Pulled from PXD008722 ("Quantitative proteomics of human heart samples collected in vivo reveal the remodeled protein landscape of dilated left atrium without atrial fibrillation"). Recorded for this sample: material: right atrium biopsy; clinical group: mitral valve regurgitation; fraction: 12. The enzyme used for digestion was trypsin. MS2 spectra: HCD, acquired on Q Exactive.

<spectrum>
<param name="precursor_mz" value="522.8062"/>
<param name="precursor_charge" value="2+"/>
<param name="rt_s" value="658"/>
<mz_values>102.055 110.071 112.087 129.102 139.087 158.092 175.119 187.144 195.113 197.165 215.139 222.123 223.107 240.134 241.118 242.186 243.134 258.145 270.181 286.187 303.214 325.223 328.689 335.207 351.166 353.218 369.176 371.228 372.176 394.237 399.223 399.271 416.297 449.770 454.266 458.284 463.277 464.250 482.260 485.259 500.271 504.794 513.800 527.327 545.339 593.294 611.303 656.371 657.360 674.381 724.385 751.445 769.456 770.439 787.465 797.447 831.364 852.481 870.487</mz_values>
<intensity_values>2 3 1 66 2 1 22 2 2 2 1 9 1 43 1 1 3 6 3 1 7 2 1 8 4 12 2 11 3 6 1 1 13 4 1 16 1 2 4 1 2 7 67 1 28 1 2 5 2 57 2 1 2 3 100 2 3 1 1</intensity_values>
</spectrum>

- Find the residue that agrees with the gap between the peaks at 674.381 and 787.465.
  Observed difference: 113.084. Matching residue: leucine or isoleucine (L/I). Residue mass: 113.084.

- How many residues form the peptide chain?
  It has 8 residues.

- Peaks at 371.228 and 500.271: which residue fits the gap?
  A difference of 129.043 is observed; it matches glutamate (E), residue mass 129.043.

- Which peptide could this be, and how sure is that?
  - EKLEELKR (99%)

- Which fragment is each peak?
  a1 102.055; imm. R-NH3 112.087; y1-NH3 158.092; y1 175.119; LE-CO internal 215.139; b2-H2O 240.134; b2-NH3 241.118; KL internal 242.186; LE internal 243.134; b2 258.145; y2-NH3 286.187; y2 303.214; y5-H2O++ 328.689; b3-H2O 353.218; b3 371.228; LEE internal 372.176; y6++ 394.237; y3-NH3 399.271; y3 416.297; y7-NH3++ 449.770; y7++ 458.284; b4-H2O 482.260; LEEL internal 485.259; b4 500.271; parent-H2O++ 513.800; y4-H2O 527.327; y4 545.339; b5-H2O 611.303; y5-H2O 656.371; y5-NH3 657.360; y5 674.381; b6-H2O 724.385; y6-H2O 769.456; y6-NH3 770.439; y6 787.465; b7-H2O 852.481; b7 870.487

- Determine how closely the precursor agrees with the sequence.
  Calculated m/z: 522.8060; error: +0.3 ppm.

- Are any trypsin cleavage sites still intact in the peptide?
  The sequence shows 2: after K2 and K7.

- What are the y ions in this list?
  y1, y2, y3, y4, y5, y6 and y7.

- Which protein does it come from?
  Putative RNA-binding protein Luc7-like 2 (LUC7L2, Q9Y383), residues 223 to 230.